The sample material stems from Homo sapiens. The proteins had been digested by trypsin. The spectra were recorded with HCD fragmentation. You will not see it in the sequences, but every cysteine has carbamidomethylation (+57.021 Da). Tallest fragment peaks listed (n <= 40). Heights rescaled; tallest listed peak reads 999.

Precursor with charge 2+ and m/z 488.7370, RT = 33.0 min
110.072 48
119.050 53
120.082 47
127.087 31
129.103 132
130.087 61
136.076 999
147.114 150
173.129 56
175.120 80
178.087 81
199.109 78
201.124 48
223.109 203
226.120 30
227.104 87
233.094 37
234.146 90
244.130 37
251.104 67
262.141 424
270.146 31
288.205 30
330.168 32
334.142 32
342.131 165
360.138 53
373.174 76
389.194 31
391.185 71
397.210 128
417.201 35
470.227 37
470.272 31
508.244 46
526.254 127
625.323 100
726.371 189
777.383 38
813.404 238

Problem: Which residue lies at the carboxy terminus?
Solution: K = lysine.

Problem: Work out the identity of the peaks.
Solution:
147.114  y1 +K
234.146  y2 +S
397.210  y3 +Y
526.254  y4 +Q[Deamidated]
625.323  y5 +V
726.371  y6 +T
813.404  y7 +S
251.104  b2 +YS
129.103  y1-H2O
130.087  y1-NH3
508.244  y4-H2O
233.094  b2-H2O
334.142  b3-H2O
223.109  a2
173.129  int(TV-CO)
201.124  int(TV)
330.168  int(TVQ[Deamidated])
417.201  int(STVQ[Deamidated])
136.076  imm. Y

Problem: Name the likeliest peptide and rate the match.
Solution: {"YSTVQ[Deamidated]YSK": "almost certain, 99%"}